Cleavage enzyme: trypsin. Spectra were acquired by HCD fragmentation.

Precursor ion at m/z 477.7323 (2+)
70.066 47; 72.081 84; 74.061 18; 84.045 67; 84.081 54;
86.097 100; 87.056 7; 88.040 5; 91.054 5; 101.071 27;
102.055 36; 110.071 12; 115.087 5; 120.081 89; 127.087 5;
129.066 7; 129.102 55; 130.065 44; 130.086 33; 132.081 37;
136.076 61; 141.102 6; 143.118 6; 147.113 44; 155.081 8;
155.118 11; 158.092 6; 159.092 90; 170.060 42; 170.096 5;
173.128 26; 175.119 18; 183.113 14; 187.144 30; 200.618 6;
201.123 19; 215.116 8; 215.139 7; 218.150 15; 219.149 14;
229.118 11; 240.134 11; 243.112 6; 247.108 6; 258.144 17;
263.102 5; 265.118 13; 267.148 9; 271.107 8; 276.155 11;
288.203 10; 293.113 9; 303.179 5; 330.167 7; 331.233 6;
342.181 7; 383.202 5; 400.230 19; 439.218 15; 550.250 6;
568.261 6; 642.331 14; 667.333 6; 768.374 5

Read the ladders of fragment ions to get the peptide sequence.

Converting the precursor at m/z 477.7323 (2+) to neutral mass gives 953.450 Da.

y-ion ladder, read starting at the C-terminus, from H2O plus a proton (19.018):
y1 147.113: +128.095 = K
y2 276.155: +129.042 = E
y3 439.218: +163.063 = Y
y4 568.261: +129.043 = E
y5 667.333: +99.072 = V
y6 768.374: +101.041 = T
Going from the last y ion to the whole peptide (MH+): 186.08 = W

Matched peptide: WTVEYEK. Calculated mass: 953.449 Da.

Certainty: 99%
Ions assigned: 159.092 (imm(W)), 72.081 (imm(V)), 84.045 (imm(E-H2O)), 136.076 (imm(Y)), 129.102 (y1-H2O), 84.081 (imm(K-NH3)), 147.113 (y1), 102.055 (imm(E)), 130.086 (y1-NH3), 74.061 (imm(T)), 258.144 (y2-H2O), 439.218 (y3), 276.155 (y2), 330.167 (internal-TVE), 550.250 (y4-H2O), 568.261 (y4), 667.333 (y5), 768.374 (y6)